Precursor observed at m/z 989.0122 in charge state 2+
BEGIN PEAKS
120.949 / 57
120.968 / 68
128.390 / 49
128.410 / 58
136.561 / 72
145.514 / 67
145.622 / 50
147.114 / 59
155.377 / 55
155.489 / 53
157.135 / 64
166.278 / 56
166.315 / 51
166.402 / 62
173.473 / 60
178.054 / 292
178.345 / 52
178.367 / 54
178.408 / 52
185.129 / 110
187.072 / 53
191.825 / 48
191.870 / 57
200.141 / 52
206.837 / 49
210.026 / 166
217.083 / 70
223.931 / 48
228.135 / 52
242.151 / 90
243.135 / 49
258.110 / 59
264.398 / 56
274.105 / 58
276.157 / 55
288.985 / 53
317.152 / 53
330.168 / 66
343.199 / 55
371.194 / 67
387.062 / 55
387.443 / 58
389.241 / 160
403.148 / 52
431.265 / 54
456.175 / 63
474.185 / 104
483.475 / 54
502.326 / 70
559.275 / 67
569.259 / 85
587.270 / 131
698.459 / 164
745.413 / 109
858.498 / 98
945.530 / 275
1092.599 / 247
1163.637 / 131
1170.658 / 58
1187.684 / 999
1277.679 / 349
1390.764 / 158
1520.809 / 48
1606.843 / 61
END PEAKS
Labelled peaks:
147.114,y1
276.157,y2
389.241,y3
502.326,y4
745.413,y6
858.498,y7
945.530,y8
1092.599,y9
1163.637,y10
1277.679,y11
1390.764,y12
1606.843,y14
185.129,b2
242.151,b3
371.194,b4
587.270,b6
569.259,b6-H2O
157.135,a2
343.199,a4
559.275,a6
258.110,internal AGE
274.105,internal GES
330.168,internal SEI
403.148,internal GESE
Call: IAGESEINAFSLNEILEK (confidence 99%)
Mass error: -0.2 ppm | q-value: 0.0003 | Cleavage: one end was not made by the enzyme | Order not fixed by the main ion series: I1-A2, S5-E6, N13-E14

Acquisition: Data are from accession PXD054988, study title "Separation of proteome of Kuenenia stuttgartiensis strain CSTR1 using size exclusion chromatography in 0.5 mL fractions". The sample comes from Candidatus Kuenenia stuttgartensis. Recorded for this sample: run type: fraction series; strain: CSTR1; material: cell extract; extract: size exclusion fraction F3 (0.5 mL); fraction: F3. The proteins had been digested by trypsin. Data were collected with HCD fragmentation on Orbitrap Fusion.